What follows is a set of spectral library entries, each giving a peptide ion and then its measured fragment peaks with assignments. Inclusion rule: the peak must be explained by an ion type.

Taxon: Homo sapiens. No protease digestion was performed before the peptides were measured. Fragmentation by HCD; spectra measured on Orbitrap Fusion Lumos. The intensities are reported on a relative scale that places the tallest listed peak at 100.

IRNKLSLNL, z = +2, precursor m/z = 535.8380
173.129 20 internal-LS-CO
201.124 20 internal-LS
228.134 45 y(2)-H2O
229.118 60 y(2)-NH3
246.145 70 y(2)
404.264 25 b(7)-H2O^2
413.269 32 b(7)^2
461.777 49 b(8)-NH3^2
470.290 41 b(8)^2
470.784 82 y(8)-NH3^2
479.296 100 y(8)^2
512.331 20 b(4)
526.833 25 prec-H2O^2
527.327 49 prec-NH3^2
625.415 50 b(5)
694.436 25 b(6)-H2O
712.447 39 b(6)
797.536 45 a(7)
825.532 91 b(7)
940.561 37 y(8)-NH3
Confidence in the match: 98%

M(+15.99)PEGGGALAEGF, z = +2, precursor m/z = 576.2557
120.081 62 Imm-F
166.086 100 y(1)
201.087 24 internal-AE
223.108 80 y(2)
245.096 8 b(2)
258.109 9 internal-AEG
334.139 10 y(3)-H2O
469.204 7 internal-PEGGGA
552.242 10 b(7)-CH4SO
588.244 9 a(7)
616.240 55 b(7)
665.325 15 b(8)-CH4SO
701.324 10 a(8)
711.313 7 b(8)-H2O
729.324 69 b(8)
736.361 17 b(9)-CH4SO
782.357 12 b(9)-H2O
800.361 41 b(9)
865.405 15 b(10)-CH4SO
929.400 10 b(10)
Confidence in the match: 99%

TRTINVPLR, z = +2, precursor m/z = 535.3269
175.119 66 y(1)
241.129 24 b(2)-NH3
258.156 12 b(2)
368.229 34 y(3)-NH3
385.256 18 y(3)
526.322 51 prec-H2O^2
526.820 100 prec-NH3^2
586.332 12 b(5)
598.368 20 y(5)
657.405 28 a(6)
685.399 50 b(6)
711.449 18 y(6)
812.499 80 y(7)
867.541 30 a(8)
895.537 60 b(8)
Confidence in the match: 99%